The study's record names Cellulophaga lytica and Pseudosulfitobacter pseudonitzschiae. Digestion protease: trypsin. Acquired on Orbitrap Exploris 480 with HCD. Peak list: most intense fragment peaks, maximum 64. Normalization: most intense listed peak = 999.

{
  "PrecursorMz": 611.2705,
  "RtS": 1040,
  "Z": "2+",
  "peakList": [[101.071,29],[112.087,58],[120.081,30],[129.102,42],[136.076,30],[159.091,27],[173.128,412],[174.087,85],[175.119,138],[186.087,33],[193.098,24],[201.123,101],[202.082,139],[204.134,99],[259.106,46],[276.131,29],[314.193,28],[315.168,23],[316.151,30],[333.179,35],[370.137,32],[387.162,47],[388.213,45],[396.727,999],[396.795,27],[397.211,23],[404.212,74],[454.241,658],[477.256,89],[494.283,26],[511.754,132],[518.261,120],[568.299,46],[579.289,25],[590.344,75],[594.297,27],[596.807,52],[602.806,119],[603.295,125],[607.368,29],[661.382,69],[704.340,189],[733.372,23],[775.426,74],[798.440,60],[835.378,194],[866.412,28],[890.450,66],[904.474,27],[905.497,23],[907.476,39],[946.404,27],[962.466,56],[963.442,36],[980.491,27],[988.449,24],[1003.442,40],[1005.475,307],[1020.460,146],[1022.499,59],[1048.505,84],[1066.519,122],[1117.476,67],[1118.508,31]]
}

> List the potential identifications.
NSGQMWNAEGK
ID confidence: 99%

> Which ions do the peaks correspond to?
immonium Q 101.071
y1-18 129.102
immonium W 159.091
a2 174.087
b2 202.082
y2 204.134
b3 259.106
y3-18 315.168
y3-17 316.151
y3 333.179
b4-17 370.137
b4 387.162
y4 404.212
y5 518.261
y6 704.340
y7 835.378
y8-17 946.404
y8 963.442
y9-17 1003.442
y9 1020.460

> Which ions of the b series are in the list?
b2, b3 and b4.

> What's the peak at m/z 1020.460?
Identity of m/z 1020.460: y9 - the last 9 residues (GQMWNAEGK), charge 1+.